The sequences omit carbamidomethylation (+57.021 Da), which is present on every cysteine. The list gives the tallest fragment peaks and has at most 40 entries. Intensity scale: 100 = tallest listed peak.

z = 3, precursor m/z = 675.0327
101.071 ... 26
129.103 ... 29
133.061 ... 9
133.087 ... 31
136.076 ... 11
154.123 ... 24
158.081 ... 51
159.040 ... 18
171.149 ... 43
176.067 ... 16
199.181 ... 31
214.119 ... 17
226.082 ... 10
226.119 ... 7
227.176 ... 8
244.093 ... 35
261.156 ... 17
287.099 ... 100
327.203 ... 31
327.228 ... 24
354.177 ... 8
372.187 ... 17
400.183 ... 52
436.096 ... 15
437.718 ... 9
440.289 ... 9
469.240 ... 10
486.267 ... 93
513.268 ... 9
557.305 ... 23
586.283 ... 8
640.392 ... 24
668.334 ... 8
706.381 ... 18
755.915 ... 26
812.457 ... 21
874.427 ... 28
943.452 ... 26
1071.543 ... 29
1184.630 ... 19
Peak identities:
m/z 101.07: immonium Q
m/z 129.10: y1-H2O
m/z 159.04: b1
m/z 199.18: LI-CO internal
m/z 214.12: VN internal
m/z 226.12: PQ internal
m/z 227.18: LI internal
m/z 261.16: y2
m/z 287.10: b2
m/z 327.20: IVN internal
m/z 372.19: a3
m/z 400.18: b3
m/z 440.29: LIVN internal
m/z 469.24: y4-NH3
m/z 486.27: y4
m/z 513.27: b4
m/z 557.31: y5
m/z 668.33: y6-NH3
m/z 706.38: y12^2
m/z 755.92: y13^2
m/z 812.46: y14^2
m/z 943.45: y8
m/z 1071.54: y9
m/z 1184.63: y10
Suggested sequence: [Carbamyl]-DQLIVNLLKEEQAPQNK
Match probability: 85%
Elemental formula: C87H147N25O30
Monoisotopic mass: 2022.0746 Da
Precursor error: +0.8 ppm
Source protein: L-lactate dehydrogenase A chain (Ldha, P06151)
Protein positions: 6-22
Species: Mus musculus
Residues the ladder does not order: N6-L7, E10-Q12, P14-Q15, N16-K17

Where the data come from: The specimen is from Mus musculus. Recorded for this sample: strain: NIH3T3; material: cell lysate; extract: biotinylated 20(S)-hydroxycholesterol probe pulldown. Peptides were produced with trypsin as the protease. Peptide fragmentation: HCD.